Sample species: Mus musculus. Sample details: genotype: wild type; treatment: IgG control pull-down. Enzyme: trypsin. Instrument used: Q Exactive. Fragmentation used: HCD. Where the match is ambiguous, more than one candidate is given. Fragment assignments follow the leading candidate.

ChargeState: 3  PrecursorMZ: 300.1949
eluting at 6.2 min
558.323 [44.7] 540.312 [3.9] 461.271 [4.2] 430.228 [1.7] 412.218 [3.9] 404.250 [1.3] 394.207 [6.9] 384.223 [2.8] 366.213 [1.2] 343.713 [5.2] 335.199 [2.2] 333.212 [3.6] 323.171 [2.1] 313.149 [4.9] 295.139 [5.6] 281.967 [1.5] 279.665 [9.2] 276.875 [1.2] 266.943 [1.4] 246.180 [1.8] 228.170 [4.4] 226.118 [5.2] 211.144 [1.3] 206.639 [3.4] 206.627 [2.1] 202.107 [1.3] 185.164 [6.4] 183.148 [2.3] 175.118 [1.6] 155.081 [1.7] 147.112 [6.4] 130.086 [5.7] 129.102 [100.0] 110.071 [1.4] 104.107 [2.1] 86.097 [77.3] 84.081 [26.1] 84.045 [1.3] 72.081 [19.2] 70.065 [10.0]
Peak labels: y1 147.11, y2 246.18, y3 333.21, y4 404.25, y5 461.27, y6 558.32, y6^2 279.67, y7^2 343.71, y1-H2O 129.10, y1-NH3 130.09, y2-H2O 228.17, y6-H2O 540.31, y7-NH3^2 335.20, b4-NH3^2 211.14, a2 185.16, int. PG 155.08, int. PGA 226.12, int. PGAS 313.15, int. PGASV 412.22, imm. P 70.07, imm. V 72.08, imm. K-NH3 84.08, imm. L/I 86.10
Likeliest peptide: LVKPGASVK (near certain, 99%)
Calculated mass: 897.5648 Da; Error: -2.1 ppm; Share of listed intensity explained: 90%; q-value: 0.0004; Residues the ladder does not order: L1-V2